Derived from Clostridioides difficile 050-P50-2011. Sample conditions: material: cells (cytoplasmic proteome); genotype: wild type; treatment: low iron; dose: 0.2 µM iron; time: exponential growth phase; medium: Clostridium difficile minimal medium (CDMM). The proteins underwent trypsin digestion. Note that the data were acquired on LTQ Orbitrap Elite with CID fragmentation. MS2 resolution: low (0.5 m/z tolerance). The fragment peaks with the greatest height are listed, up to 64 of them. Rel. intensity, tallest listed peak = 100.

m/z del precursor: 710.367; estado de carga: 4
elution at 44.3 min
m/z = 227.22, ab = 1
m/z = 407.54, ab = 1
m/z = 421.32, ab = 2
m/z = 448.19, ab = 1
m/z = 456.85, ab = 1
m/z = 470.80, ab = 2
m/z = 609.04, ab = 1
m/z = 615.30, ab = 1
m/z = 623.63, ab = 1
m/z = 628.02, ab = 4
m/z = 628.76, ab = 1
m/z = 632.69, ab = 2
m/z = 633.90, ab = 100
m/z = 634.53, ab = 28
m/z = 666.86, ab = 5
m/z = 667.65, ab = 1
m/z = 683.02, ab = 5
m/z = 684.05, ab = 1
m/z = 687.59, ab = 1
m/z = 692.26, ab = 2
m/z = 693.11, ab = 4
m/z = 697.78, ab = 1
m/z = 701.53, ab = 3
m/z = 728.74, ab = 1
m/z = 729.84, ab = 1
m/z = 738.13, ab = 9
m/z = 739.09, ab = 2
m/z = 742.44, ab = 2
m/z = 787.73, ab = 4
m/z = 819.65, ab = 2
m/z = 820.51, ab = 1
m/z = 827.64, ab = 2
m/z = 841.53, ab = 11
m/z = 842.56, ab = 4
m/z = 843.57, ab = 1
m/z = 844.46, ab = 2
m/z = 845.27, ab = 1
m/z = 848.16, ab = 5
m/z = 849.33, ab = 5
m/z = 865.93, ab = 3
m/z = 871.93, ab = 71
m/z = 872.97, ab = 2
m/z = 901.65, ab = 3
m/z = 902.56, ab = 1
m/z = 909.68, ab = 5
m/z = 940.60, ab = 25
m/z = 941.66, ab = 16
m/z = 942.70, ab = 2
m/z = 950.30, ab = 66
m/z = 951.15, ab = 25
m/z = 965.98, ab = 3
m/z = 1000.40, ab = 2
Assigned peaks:
871.93: y23(3+)
950.30: y16(2+)
940.60: b9
941.66: b9 isotope
841.53: b8
738.13: y12(2+) or y19(3+)
666.86: y17(3+)
683.02: b13(2+)
842.56: b8 isotope
787.73: y13(2+)
901.65: y15(2+)
470.80: b9(2+)
Candidate sequences:
* ILASNKDVVPNNVEENNEQDKVEIK, 0.80
* another sequence or form, 0.20
Observed mass: 2837.439 Da